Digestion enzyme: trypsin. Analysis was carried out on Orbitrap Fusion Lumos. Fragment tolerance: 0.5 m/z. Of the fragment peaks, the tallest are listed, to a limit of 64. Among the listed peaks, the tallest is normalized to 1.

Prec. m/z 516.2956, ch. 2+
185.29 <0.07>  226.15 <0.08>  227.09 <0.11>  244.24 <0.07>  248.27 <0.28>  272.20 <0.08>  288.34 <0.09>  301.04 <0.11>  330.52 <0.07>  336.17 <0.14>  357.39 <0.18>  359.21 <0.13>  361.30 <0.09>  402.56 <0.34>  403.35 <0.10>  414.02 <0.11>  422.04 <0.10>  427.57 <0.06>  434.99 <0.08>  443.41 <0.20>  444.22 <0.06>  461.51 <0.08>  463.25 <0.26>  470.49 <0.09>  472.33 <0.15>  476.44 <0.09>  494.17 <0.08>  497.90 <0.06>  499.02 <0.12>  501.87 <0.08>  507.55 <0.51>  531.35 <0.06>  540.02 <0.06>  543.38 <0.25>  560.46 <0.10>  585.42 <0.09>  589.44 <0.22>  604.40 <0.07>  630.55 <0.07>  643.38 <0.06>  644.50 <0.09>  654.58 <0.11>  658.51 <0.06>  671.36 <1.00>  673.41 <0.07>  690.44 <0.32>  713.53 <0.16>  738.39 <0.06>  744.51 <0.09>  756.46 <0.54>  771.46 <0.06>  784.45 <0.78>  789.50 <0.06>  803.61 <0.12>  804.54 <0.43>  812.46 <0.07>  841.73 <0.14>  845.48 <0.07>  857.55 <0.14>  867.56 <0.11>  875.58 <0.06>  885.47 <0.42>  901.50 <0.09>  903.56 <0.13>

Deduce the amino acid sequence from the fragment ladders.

Converting the precursor at m/z 516.2956 (2+) to neutral mass gives 1030.577 Da.

y series, read from the C-terminus, beginning at water plus a proton (19.018):
y2 248.27: +229.25 = a gap that may be D + N, or K/Q + T (this step gives no order)
y3 361.30: +113.03 = L/I
y5 560.46: +199.16 = a gap that may be A + K/Q (this step gives no order)
y6 673.41: +112.95 = L/I
y8 875.58: +202.17 = a gap that may be A + M, or D + S, or T + T (this step gives no order)
End of the y ladder to MH+: 156.00 = R

b series (read from the N-terminus; start 1.007, a proton):
b2 244.24: +243.23 = a gap that may be D + K/Q, or E + N, or G + W, or R + S (this step gives no order)
b3 359.21: +114.97 = D
b4 472.33: +113.12 = L/I
b6 671.36: +199.03 = a gap that may be A + K/Q (this step gives no order)
b7 784.45: +113.09 = L/I
b8 885.47: +101.02 = T
Subtract the last b ion from the whole peptide (MH+, less water): 128.10 = K/Q

From b 244.24, y 875.58 and the neutral mass: 87.23 = S

So far the sequence reads RSDL[gap 199.03]LT(K/Q), with masses in place of the unread parts. L is written for L/I.

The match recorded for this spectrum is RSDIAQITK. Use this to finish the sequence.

AQ accounts for the 199.03 gap (calc. 199.096).
Whole peptide: calculated 1030.577 Da, measured 1030.577.

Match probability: 99%
What each peak is: y2 248.27, y3 361.30, y5 560.46, y6 673.41, y8 875.58, b2 244.24, b3 359.21, b4 472.33, b6 671.36, b7 784.45, b8 885.47, b8^2 443.41, y7-17 771.46, b2-18 226.15, b2-17 227.09, b8-18 867.56, a6 643.38, b5 or y5-17 543.38, y8-18 or a8 857.55, precursor-18^2 507.55